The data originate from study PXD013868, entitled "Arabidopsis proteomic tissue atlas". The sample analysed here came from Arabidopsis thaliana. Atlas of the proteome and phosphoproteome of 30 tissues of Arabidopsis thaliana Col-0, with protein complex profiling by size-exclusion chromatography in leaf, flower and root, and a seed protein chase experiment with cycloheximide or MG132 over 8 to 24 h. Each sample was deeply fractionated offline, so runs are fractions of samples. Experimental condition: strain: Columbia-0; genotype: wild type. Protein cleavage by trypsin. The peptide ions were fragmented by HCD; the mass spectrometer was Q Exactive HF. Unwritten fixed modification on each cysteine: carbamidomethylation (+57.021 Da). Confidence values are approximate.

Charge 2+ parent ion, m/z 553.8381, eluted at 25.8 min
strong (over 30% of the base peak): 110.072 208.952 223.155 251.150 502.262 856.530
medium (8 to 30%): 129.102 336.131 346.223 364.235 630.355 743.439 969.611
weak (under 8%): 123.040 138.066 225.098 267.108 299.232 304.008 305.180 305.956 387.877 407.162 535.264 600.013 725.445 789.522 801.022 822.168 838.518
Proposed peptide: HLILKPNGSK, high
Mods: none
Elemental formula: C50H87N15O13
Precursor mass error: +0.8 ppm
Intensity explained: 76%
Backbone bonds with an ion: 5 of 9
Order taken from the database: P6-K10
Fragment ions: y5 at 502.262; y6 at 630.355; y7 at 743.439; y8 at 856.530; y9 at 969.611; b2 at 251.150; b3 at 364.235; y1-H2O at 129.102; y8-H2O at 838.518; b3-H2O at 346.223; a2 at 223.155; immonium H at 110.072